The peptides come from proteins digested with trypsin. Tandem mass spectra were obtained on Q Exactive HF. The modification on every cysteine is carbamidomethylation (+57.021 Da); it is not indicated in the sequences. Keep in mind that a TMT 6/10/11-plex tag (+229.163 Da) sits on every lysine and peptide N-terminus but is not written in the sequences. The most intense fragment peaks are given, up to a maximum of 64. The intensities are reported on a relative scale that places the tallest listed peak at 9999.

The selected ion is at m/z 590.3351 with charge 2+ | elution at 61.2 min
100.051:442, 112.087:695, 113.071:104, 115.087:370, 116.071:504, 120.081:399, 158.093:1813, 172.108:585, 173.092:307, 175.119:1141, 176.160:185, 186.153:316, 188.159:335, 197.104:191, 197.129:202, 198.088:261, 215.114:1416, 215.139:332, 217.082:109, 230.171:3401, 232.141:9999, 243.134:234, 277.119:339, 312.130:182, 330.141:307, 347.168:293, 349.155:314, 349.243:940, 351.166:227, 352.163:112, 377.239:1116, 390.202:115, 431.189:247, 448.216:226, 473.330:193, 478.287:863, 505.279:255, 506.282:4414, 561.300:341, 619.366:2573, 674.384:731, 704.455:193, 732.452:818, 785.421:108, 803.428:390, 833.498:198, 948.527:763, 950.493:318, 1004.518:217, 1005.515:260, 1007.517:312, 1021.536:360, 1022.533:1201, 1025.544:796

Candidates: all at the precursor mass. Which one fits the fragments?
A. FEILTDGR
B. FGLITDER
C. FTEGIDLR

Pick A, FEILTDGR. Ion matches (b and y): 13 for A, 3 for B and 4 for C.

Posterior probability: 0.99
Explained peaks: {"immonium R-NH3": 112.09, "immonium F": 120.08, "y1-NH3": 158.09, "y1": 175.12, "int. LT-H2O": 197.13, "y2-NH3": 215.11, "int. LT": 215.14, "int. TD": 217.08, "tag ion": 230.17, "y2": 232.14, "int. EI": 243.13, "y3-NH3": 330.14, "y3": 347.17, "a1": 349.24, "b1": 377.24, "y4-NH3": 431.19, "y4": 448.22, "a2": 478.29, "b2": 506.28, "y5": 561.30, "b3": 619.37, "y6": 674.38, "a4": 704.46, "b4": 732.45, "y7-H2O": 785.42, "y7": 803.43, "b5": 833.50, "b6": 948.53}